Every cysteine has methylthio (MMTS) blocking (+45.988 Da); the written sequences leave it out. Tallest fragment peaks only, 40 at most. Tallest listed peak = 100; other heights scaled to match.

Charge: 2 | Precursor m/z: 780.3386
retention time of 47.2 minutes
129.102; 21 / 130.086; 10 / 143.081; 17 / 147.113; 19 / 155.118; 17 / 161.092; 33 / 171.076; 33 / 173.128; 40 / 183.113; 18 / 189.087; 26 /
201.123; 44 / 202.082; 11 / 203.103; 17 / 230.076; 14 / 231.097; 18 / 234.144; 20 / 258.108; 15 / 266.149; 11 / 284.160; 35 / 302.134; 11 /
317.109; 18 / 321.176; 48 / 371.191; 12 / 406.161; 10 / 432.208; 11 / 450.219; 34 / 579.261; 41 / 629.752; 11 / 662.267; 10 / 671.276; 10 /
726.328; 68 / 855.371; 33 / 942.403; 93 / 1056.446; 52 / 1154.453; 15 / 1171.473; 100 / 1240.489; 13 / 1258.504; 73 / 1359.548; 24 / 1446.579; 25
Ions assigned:
147.11 y1
234.14 y2
321.18 y3
450.22 y4
579.26 y5
726.33 y6
855.37 y7
942.40 y8
1056.45 y9
1171.47 y10
1258.50 y11
629.75 y11(2+)
1359.55 y12
1446.58 y13
201.12 b2
129.10 y1-H2O
130.09 y1-NH3
432.21 y4-H2O
1154.45 y10-NH3
1240.49 y11-H2O
671.28 y12-H2O(2+)
183.11 b2-H2O
284.16 b3-H2O
371.19 b4-H2O
173.13 a2
161.09 int ST-CO
171.08 int ST-H2O
189.09 int ST
202.08 int NS
230.08 int N(deam)N
317.11 int SN(deam)N
406.16 int EFE
Sequences that fit:
  LSTSN(deam)NSEFEESSK	high, 98%
Modified residues: deamidation on N5 | Chemical formula: C63H98N16O30 | Monoisotopic mass: 1558.6635 Da | Precursor mass error: -0.5 ppm | Explained intensity: 90%

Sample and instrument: The biological material was derived from Marchantia polymorpha. Proteolysis: trypsin. Run on Orbitrap Exploris 480, fragmented with HCD.